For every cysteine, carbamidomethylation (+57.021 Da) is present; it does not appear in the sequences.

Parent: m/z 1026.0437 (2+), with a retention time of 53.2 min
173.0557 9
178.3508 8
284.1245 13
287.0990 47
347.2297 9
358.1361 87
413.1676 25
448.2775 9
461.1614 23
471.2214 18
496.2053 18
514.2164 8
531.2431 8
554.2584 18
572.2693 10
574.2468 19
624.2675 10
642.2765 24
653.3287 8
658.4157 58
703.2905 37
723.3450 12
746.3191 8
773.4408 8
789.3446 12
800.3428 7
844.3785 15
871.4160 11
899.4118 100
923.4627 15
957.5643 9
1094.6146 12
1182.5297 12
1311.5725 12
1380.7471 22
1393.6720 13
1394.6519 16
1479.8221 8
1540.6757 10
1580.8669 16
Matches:
- [+43.0058]-ENAITVGTQHALDPLTTVK | 90%
PTMs: carbamylation on the N-terminus
Precursor error: +1.6 ppm
Share of listed intensity explained: 46%
Backbone bonds with an ion: 12 of 18
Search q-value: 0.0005
Observed mass: 2050.073 Da
Residues whose order the peaks leave open: G7-Q9, A11-L12, P14-L15, T17-K19
Ion assignments: 173.06 is b1+; 287.10 is b2+; 347.23 is y3+; 358.14 is b3+; 448.28 is y4+; 471.22 is b4+; 554.26 is b5-H2O+; 572.27 is b5+; 653.33 is b6-H2O+; 658.42 is y6+; 773.44 is y7+; 957.56 is y9+; 1094.61 is y10+; 1380.75 is y13+; 1393.67 is b13+; 1479.82 is y14+; 1580.87 is y15+

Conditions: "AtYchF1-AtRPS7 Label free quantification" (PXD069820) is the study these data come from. Sample: Arabidopsis thaliana. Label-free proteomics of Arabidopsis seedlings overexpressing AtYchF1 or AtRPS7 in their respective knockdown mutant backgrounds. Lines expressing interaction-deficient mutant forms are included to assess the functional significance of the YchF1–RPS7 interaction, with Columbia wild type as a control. Sample details: material: whole seedlings; time: 11 days old. The proteins were cleaved with trypsin. Mass spectrometer: Orbitrap Fusion Lumos. Fragmentation method: HCD.